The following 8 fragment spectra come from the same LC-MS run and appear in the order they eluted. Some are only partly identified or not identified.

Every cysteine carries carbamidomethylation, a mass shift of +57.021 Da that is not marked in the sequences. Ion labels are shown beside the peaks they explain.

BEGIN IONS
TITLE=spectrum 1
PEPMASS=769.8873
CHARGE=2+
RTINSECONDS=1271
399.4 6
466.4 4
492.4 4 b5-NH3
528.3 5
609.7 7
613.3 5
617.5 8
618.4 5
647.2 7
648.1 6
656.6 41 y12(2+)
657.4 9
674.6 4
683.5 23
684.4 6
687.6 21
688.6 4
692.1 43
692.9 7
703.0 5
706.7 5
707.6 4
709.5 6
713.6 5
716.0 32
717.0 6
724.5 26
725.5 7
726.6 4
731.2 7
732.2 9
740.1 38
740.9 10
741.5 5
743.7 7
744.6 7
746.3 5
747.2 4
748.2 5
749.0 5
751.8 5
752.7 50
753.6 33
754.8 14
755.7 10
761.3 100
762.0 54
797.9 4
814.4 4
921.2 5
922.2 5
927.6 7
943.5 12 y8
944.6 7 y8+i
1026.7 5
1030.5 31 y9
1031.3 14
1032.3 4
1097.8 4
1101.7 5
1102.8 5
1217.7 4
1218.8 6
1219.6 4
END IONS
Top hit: LNPLASPHSNEFGR
P(correct): 0.75
Could also be: something unlisted [0.25]

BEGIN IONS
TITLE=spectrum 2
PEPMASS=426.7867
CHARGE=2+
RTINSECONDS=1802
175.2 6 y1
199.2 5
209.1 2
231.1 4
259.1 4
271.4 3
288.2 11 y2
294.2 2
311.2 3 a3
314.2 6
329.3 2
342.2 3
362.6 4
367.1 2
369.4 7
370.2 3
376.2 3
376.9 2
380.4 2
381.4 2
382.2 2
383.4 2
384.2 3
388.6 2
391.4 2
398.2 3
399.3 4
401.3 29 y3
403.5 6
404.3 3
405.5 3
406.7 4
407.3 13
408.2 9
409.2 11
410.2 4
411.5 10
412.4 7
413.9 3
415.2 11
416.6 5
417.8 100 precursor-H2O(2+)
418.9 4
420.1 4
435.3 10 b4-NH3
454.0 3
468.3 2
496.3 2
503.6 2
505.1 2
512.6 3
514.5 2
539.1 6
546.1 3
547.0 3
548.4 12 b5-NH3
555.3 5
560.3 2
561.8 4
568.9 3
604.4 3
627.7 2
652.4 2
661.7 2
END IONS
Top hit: QPLIILR
P(correct): 0.95

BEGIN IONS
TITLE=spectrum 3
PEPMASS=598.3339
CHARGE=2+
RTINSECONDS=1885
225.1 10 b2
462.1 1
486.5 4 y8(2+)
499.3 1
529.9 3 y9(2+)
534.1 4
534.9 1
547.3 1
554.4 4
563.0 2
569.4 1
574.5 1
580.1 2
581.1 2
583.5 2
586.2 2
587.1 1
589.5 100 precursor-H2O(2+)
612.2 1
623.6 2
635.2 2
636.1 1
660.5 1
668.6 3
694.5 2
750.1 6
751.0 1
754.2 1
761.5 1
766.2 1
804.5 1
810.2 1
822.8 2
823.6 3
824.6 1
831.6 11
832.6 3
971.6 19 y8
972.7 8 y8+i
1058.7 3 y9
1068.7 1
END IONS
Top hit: HSPLTLLQMR
P(correct): 0.75
Could also be: something unlisted [0.25]

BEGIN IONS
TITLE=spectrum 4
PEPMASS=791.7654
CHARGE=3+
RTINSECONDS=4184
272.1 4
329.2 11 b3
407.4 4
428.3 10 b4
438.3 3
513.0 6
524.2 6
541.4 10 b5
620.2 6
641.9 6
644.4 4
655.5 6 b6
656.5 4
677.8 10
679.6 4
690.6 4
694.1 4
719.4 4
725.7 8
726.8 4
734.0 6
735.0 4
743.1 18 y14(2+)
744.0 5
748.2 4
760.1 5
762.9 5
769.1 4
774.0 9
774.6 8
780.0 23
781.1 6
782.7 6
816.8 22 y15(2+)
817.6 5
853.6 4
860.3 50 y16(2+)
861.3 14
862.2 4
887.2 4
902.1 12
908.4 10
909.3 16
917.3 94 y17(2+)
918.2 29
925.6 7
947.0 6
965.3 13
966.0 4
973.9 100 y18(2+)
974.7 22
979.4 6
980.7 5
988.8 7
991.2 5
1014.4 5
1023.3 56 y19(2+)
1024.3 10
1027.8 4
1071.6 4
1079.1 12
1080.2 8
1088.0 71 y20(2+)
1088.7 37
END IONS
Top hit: AQEVLNSFEQSEAALLVGALRK
P(correct): 0.90

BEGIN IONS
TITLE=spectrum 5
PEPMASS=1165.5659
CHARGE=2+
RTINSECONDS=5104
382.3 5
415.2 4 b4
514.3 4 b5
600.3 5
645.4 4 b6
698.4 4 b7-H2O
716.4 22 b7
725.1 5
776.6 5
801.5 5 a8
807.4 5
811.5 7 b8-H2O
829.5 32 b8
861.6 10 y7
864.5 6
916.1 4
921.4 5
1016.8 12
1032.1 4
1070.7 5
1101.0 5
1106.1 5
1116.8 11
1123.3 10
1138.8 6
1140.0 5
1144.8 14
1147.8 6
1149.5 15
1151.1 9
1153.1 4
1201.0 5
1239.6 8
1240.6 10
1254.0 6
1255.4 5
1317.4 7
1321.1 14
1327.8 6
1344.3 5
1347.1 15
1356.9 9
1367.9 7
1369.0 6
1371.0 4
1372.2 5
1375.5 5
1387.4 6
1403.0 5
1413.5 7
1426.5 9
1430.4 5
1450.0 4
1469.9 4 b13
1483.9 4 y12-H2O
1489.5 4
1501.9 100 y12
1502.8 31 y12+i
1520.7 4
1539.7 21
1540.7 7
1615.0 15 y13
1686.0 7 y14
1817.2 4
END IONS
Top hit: DVEAVMALPWEEVDDEELLK
P(correct): 0.85
Could also be: something unlisted [0.15]

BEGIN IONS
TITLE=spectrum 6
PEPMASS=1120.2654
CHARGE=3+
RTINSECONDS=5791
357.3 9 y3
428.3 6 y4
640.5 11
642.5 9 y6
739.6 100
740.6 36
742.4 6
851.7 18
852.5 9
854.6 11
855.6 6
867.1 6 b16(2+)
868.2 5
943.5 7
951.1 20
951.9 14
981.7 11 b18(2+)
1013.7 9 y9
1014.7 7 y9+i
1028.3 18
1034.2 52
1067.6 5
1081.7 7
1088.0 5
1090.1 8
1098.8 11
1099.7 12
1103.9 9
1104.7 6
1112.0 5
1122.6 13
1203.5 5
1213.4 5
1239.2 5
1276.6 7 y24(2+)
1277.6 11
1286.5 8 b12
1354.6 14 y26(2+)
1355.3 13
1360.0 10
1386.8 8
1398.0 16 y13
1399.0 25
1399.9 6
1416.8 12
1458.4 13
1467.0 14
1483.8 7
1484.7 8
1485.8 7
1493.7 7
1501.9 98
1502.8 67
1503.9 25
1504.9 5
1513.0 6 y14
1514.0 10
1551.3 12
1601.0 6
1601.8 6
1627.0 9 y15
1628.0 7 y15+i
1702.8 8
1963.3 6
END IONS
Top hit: FLPFFGVNAGHVGYLLNDPSTVEELLTAPLK
P(correct): 0.90

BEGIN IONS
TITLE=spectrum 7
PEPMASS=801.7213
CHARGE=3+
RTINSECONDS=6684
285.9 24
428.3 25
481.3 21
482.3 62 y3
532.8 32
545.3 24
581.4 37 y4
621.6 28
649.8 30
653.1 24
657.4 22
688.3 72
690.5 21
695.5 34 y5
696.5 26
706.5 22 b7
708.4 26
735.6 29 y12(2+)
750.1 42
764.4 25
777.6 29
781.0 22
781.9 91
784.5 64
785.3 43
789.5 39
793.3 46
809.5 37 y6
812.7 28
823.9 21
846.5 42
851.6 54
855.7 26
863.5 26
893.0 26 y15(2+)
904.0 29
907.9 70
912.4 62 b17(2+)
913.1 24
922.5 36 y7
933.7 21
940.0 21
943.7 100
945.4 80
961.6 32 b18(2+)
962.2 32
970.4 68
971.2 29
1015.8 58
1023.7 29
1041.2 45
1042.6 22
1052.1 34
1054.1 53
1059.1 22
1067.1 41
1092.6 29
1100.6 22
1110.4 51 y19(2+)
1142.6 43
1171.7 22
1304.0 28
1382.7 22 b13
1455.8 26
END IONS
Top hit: ALVFGMSVEDGEFVINNVCFR
P(correct): 0.99

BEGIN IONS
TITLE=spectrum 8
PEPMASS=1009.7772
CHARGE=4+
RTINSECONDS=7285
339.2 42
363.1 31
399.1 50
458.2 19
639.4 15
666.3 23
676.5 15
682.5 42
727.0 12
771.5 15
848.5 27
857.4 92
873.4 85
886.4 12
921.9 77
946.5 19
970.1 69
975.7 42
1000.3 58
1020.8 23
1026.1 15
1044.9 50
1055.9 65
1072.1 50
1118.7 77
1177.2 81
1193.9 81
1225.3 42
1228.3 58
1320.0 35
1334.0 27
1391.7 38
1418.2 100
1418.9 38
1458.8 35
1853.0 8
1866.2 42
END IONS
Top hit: unassigned

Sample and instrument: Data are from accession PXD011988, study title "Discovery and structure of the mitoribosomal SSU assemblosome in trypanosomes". Sample species: Trypanosoma brucei brucei TREU927. Sample conditions: strain: TREU927; material: affinity-purified mitoribosomal small subunit assembly intermediate. The enzyme used for digestion was trypsin. What were the spectra measured on? LTQ Orbitrap Elite. The fragment scans are low resolution (about ±0.5 m/z).